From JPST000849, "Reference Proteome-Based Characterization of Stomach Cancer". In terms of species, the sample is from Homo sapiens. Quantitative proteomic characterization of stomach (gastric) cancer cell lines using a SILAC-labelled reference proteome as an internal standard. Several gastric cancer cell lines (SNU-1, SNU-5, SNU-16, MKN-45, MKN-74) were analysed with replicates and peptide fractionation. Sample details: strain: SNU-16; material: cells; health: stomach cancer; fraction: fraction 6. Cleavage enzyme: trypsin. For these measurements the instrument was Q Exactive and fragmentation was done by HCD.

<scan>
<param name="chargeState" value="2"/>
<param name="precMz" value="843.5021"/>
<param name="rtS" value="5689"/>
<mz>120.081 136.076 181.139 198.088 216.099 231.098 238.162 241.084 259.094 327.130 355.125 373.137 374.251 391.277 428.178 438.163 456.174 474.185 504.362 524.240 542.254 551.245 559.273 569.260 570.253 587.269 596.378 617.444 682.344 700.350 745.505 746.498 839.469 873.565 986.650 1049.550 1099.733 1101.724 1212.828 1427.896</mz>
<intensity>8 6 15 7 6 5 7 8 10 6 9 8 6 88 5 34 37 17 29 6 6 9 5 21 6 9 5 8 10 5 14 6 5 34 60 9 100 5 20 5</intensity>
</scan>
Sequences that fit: {"EENTIILQQLLPLR(+6.02)": "99%"}
Molecular formula: C69[13C]6H130N20O23
Calculated monoisotopic mass: 1684.9819 Da
Precursor error: +4.6 ppm
Intensity explained: 81%
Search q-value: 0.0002
Order not shown by the fragments: P12-L13
Peak labels: 181.14 is y1 +R(+6.02) | 391.28 is y3 +PL | 504.36 is y4 +L | 617.44 is y5 +L | 745.51 is y6 +Q | 873.57 is y7 +Q | 986.65 is y8 +L | 1099.73 is y9 +I | 1212.83 is y10 +I | 1427.90 is y12 +NT | 259.09 is b2 +EE | 373.14 is b3 +N | 474.19 is b4 +T | 587.27 is b5 +I | 700.35 is b6 +I | 374.25 is y3-NH3 | 241.08 is b2-H2O | 355.13 is b3-H2O | 456.17 is b4-H2O | 569.26 is b5-H2O | 682.34 is b6-H2O | 231.10 is a2 | 559.27 is a5 | 198.09 is int. NT-H2O | 216.10 is int. NT